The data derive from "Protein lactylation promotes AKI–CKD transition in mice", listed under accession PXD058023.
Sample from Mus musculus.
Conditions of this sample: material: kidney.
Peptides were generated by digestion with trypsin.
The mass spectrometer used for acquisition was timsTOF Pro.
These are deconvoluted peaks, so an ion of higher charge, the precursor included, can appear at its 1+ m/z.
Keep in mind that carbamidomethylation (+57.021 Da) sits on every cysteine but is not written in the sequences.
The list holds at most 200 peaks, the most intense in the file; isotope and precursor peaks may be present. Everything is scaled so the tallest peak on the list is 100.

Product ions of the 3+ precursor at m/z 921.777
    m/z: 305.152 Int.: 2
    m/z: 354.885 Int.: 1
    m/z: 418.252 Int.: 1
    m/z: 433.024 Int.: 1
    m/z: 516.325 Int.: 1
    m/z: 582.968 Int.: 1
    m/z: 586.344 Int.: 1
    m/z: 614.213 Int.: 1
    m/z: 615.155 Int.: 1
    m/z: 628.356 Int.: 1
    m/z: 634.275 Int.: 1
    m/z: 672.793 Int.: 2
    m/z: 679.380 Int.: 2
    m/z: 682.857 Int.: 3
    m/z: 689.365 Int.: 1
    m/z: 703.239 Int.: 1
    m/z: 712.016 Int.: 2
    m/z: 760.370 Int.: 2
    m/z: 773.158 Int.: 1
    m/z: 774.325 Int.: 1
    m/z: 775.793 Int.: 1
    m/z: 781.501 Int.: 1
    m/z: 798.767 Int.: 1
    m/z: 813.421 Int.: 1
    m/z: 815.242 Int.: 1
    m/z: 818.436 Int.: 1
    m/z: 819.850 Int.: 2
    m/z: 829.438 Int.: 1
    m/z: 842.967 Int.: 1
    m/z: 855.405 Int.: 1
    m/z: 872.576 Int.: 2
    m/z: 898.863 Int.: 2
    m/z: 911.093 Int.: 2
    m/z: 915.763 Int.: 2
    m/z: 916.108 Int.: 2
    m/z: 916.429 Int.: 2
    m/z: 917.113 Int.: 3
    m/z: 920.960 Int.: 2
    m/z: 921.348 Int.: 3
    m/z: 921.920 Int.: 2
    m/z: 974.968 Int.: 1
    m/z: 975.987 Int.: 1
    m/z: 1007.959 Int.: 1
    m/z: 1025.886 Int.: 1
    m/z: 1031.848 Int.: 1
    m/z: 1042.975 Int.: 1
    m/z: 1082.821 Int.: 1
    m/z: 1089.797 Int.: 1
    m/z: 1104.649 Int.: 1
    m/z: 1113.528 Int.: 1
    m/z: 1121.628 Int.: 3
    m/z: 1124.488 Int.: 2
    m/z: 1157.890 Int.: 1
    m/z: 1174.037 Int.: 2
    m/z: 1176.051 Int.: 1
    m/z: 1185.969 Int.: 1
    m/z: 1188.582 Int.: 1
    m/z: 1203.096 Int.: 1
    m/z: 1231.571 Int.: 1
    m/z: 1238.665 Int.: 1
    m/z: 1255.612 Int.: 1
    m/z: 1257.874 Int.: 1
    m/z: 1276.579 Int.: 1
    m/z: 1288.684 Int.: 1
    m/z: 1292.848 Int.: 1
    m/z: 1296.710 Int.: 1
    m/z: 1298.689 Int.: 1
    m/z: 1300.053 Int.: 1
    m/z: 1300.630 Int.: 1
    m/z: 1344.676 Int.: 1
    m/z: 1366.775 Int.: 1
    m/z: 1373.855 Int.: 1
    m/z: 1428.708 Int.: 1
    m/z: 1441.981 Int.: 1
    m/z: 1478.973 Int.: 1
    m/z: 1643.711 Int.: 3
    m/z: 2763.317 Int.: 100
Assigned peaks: {"516.33": "y4+", "679.38": "y5+", "682.86": "b11++", "760.37": "b13-NH3++", "915.76": "precursor-H2O+++", "1042.98": "b18++", "1121.63": "b9+", "1124.49": "b19++", "1174.04": "b20++", "2763.32": "precursor+"}
Ranked matches:
1. IVK(hib)TDEHVIDQGDDGDNFYVIER (less likely, 30%)
Precursor neutral mass: 2762.309 Da